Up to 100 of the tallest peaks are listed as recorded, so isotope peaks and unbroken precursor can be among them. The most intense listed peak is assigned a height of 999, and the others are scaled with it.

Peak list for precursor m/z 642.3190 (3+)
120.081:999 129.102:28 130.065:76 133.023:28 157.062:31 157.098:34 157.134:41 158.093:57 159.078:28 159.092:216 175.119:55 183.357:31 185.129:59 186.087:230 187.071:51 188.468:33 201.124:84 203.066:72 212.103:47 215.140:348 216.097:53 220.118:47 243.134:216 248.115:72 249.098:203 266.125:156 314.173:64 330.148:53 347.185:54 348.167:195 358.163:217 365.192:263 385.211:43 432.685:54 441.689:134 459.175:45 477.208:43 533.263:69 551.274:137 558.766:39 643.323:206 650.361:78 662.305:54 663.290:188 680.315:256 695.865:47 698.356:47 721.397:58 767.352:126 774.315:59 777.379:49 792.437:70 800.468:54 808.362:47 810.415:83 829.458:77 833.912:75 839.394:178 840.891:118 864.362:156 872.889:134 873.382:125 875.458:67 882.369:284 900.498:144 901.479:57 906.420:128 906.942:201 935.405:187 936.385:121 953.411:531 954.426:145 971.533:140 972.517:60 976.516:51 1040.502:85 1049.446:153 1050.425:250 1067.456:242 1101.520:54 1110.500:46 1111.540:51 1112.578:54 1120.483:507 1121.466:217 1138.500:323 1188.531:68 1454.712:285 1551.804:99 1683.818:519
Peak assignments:
- 120.08: imm. F
- 129.10: y1-H2O
- 215.14: a2
- 243.13: b2
- 358.16: b3
- 650.36: y5
- 721.40: y6
- 792.44: y7
- 906.42: y16++
- 976.52: y9-CH4SO
- 1040.50: y9
- 1111.54: y10
- 1454.71: y13
Candidate: IEDLSQQATM(ox)AAAERFK (99%)
Calculated monoisotopic mass: 1923.9360 Da
Precursor mass error: -0.4 ppm
Share of listed intensity explained: 22%
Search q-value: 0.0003
Precursor neutral mass: 1923.935 Da

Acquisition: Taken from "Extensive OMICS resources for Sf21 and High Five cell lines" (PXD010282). Species listed for the study: Spodoptera frugiperda and Trichoplusia ni. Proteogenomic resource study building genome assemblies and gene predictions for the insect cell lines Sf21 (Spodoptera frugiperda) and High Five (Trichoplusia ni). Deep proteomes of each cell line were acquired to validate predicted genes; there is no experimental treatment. The digesting enzyme was trypsin. Note that fragments of known charge are reported as if singly charged.